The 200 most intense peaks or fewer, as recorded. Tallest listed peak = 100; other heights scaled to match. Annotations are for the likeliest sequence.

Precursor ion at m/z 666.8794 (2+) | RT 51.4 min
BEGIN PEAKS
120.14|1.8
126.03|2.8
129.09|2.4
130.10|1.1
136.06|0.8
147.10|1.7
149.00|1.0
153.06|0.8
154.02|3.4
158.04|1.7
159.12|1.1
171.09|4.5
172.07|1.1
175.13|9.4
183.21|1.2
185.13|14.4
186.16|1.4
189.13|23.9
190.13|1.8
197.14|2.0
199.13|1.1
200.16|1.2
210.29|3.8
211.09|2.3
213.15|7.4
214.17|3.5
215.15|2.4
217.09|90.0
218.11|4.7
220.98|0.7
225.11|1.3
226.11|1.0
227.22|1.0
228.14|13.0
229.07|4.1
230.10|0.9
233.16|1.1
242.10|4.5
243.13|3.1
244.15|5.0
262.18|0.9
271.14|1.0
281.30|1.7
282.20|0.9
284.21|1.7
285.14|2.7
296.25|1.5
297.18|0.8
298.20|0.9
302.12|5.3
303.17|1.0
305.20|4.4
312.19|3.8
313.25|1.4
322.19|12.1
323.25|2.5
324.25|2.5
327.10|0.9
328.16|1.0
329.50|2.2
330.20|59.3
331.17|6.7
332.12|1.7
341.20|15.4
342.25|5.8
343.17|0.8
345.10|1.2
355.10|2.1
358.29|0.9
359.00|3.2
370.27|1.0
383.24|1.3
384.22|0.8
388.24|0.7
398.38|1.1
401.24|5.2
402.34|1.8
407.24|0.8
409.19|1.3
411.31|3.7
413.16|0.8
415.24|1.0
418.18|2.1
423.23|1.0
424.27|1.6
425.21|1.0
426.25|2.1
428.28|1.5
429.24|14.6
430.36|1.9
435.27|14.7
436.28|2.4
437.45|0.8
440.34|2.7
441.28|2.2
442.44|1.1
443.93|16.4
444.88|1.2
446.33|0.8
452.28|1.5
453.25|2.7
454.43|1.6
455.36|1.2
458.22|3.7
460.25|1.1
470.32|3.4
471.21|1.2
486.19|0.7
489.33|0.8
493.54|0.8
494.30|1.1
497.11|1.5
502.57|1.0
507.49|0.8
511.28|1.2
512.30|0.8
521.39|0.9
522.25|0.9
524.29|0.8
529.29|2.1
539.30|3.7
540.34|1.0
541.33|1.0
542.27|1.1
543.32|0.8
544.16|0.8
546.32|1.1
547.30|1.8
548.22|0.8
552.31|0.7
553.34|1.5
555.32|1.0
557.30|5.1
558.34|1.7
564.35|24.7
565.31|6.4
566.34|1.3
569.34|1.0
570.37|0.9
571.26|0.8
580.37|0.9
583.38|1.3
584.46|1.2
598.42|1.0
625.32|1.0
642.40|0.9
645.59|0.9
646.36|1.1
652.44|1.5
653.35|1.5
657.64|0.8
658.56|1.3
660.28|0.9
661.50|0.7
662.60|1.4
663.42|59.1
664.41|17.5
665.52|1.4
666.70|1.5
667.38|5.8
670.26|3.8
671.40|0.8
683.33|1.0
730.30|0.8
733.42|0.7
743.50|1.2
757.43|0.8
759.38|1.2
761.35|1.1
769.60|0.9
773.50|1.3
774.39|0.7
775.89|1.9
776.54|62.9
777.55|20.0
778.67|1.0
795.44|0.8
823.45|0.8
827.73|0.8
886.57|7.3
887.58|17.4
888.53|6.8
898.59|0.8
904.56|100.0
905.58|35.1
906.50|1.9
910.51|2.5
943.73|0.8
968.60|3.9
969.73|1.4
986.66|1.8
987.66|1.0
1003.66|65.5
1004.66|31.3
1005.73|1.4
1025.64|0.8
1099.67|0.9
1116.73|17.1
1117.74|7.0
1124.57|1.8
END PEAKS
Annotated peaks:
  904.56 y7
  217.09 b2
  1003.66 y8
  776.54 y6
  330.20 b3
  663.42 y5
  905.58 y7 13C
  1004.66 y8 13C
  564.35 y4
  189.13 a2
  777.55 y6 13C
  664.41 y5 13C
  887.58 y7-NH3
  1116.73 y9
  443.93 y7-H2O++
  435.27 y3
  429.24 b4
  322.19 y2
  175.13 y1
  886.57 y7-H2O
  1117.74 y9 13C
  888.53 y7-NH3 13C
  565.31 y4 13C
  302.12 a3
  401.24 a4
  557.30 b5
  305.20 y2-NH3
  312.19 b3-H2O
  670.26 b6
  539.30 b5-H2O
  411.31 b4-H2O
  436.28 y3 13C
  529.29 a5
  418.18 y3-NH3
  430.36 b4 13C
  558.34 b5 13C
  671.40 b6 13C
Match: SEIVQIVEIFR
Match confidence: almost certain, 99%
Also possible: -
Formula: C61H101N15O18 | Theoretical neutral mass: 1331.7449 Da | Mass error: -0.5 ppm | Matched intensity: 72% | Bond coverage: 9 of 10 | Organism: Ruminiclostridium cellulolyticum | Precursor neutral mass: 1331.744 Da | Residues the ladder does not order: S1-E2

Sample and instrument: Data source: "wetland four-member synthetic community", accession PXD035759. Protease for the digest: trypsin. Measured on LTQ Orbitrap Elite (HCD). Low-resolution MS/MS; allow 0.5 m/z on fragment masses.